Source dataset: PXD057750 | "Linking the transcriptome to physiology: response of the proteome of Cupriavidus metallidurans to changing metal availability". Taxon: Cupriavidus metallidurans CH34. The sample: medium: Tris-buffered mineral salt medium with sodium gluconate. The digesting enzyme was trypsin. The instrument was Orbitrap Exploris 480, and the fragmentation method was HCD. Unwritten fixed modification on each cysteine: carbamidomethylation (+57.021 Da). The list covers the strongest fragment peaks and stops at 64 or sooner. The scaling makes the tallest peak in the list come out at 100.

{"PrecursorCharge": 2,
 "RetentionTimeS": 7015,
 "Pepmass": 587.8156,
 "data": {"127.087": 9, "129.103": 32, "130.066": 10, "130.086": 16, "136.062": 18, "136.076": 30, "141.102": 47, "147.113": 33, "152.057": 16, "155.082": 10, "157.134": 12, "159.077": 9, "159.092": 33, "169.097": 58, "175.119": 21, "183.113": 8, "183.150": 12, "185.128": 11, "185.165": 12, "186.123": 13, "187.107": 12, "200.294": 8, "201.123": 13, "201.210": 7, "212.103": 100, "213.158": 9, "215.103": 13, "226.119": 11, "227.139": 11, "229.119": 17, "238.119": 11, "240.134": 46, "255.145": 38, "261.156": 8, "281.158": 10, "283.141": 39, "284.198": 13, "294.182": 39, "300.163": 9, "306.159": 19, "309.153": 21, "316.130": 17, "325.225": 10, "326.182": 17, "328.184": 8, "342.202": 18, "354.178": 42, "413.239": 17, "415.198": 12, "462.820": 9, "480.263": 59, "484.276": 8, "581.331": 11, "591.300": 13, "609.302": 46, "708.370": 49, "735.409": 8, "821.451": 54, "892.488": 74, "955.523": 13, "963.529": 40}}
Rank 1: GGPAAIVEWFK
Assignment confidence: 99%
Precursor mass error: -1.4 ppm | Bond coverage: 8 of 10 | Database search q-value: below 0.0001 | Protein's organism: Cupriavidus metallidurans | Measured neutral mass: 1173.617 Da | Order not fixed by the main ion series: G1-P3
Fragment matches: 127.087 internal GP-CO; 129.103 y1-H2O; 130.086 y1-NH3; 141.102 internal PA-CO; 147.113 y1; 155.082 internal GP; 157.134 internal AI-CO; 159.092 immonium W; 169.097 internal PA; 185.128 internal AI; 185.165 internal IV-CO; 201.123 internal VE-CO; 212.103 b3; 213.158 internal IV; 226.119 internal GPA; 229.119 internal VE; 240.134 internal PAA; 255.145 a4; 283.141 b4; 284.198 internal AIV; 294.182 y2; 316.130 internal EW; 326.182 a5; 342.202 internal IVE; 354.178 b5; 413.239 internal AIVE; 415.198 internal VEW; 480.263 y3; 581.331 internal PAAIVE; 591.300 y4-H2O; 609.302 y4; 708.370 y5; 821.451 y6; 892.488 y7; 963.529 y8